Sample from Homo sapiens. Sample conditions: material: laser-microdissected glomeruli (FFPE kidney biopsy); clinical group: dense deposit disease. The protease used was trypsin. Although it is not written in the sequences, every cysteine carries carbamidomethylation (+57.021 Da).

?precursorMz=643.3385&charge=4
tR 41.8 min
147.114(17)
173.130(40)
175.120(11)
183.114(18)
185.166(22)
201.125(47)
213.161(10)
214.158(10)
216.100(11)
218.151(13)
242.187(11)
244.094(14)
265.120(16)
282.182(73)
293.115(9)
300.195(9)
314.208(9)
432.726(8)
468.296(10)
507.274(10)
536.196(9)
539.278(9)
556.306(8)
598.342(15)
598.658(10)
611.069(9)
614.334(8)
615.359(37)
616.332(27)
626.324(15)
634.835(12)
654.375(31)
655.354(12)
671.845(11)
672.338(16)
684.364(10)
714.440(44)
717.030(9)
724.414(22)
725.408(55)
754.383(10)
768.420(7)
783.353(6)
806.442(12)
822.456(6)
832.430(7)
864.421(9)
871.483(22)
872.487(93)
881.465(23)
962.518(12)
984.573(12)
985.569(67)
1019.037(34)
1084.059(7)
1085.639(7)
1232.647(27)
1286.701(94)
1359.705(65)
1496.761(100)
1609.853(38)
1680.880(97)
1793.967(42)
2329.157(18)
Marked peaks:
ion	m/z
y13	1496.761
y15	1680.880
y12	1359.705
y6	714.440
y16	1793.967
y14	1609.853
y18 2+	1019.037
y11 2+	616.332
y20	2329.157
y5-NH3	598.342
y1	175.120
y12-NH3 2+	671.845
b2	242.187
y16 3+	598.658
y15-NH3 2+	832.430
Assignment: LKYENELALHQSVESDVNGLRR (near certain)
Intensity explained: 34%
Bond coverage: 10 of 21
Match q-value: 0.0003